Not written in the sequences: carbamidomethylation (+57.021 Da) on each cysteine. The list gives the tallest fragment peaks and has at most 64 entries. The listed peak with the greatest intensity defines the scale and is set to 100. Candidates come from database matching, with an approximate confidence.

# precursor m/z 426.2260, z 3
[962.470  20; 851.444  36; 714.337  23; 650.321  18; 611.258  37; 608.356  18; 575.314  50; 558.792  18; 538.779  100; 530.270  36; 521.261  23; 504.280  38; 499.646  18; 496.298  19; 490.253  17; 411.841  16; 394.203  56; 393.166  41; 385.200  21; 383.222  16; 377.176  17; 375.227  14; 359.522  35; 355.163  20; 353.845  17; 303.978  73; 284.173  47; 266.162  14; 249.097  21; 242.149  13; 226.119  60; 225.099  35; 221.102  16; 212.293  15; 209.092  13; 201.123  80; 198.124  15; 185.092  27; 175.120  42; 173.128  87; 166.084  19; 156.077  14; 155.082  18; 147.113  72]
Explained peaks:
y1 +K 147.113
y2 +H 284.173
y6 608.356
y8 +EN 851.444
y9^2+ +Q 490.253
y10^2+ +P 538.779
y10^3+ 359.522
b2 +VT 201.123
y2-H2O 266.162
y9-NH3 962.470
y10-NH3^2+ 530.270
a2 173.128
internal GPA 226.119
internal PQE 355.163
First choice: VTPQENGPAVHK (99%)
Molecular formula: C55H89N17O18; Mass error: -0.8 ppm; Explained intensity: 46%; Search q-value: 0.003; From protein: Proline rich coiled-coil 2B (PRRC2B, A0AAA9RT60); Species: Bos taurus; Observed mass: 1275.656 Da

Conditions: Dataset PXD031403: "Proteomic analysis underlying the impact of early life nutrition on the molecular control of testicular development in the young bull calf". The sample comes from Bos taurus. Experimental condition: material: testes parenchyma. Proteolysis was carried out with trypsin. Tandem mass spectra were obtained on Q Exactive by means of HCD fragmentation.